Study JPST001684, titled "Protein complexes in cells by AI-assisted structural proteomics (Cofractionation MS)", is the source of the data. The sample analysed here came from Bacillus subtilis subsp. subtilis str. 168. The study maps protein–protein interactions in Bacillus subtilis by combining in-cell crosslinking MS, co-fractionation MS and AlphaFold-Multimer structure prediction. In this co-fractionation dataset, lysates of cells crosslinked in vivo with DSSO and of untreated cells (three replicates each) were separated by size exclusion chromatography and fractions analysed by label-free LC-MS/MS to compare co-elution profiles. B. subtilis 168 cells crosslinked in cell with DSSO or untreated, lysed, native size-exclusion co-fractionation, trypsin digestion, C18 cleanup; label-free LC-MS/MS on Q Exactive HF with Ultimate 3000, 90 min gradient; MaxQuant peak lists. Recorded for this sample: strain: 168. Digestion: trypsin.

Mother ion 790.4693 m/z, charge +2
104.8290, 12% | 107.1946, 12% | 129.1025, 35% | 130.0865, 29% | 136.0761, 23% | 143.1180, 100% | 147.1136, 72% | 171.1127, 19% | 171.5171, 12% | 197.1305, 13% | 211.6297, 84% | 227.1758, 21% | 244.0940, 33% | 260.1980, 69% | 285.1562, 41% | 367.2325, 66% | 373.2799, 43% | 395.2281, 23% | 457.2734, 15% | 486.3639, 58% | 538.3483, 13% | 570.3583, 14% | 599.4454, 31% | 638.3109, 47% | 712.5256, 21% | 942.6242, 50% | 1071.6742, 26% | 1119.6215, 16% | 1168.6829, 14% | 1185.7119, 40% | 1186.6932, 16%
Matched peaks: 129.10 -> y1-H2O; 130.09 -> y1-NH3; 143.12 -> internal LG-CO; 147.11 -> y1; 171.11 -> internal LG; 197.13 -> a2; 227.18 -> internal LI; 244.09 -> internal NE; 260.20 -> y2; 285.16 -> internal GLN; 367.23 -> a4; 373.28 -> y3; 395.23 -> b4; 486.36 -> y4; 599.45 -> y5; 638.31 -> b6; 712.53 -> y6; 942.62 -> y8; 1071.67 -> y9; 1168.68 -> y10-NH3; 1185.71 -> y10
Suggested sequence: (pyro)-QLGLNETELILLLK (very strong)
Mods: cyclisation to pyroglutamate on the N-terminus; Mass error: +0.5 ppm; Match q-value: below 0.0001; Protein: Replicative helicase loading/DNA remodeling protein DnaD (dnaD, P39787); Residues: 27-40; Residues whose order the peaks leave open: Q1-L4, T7-E8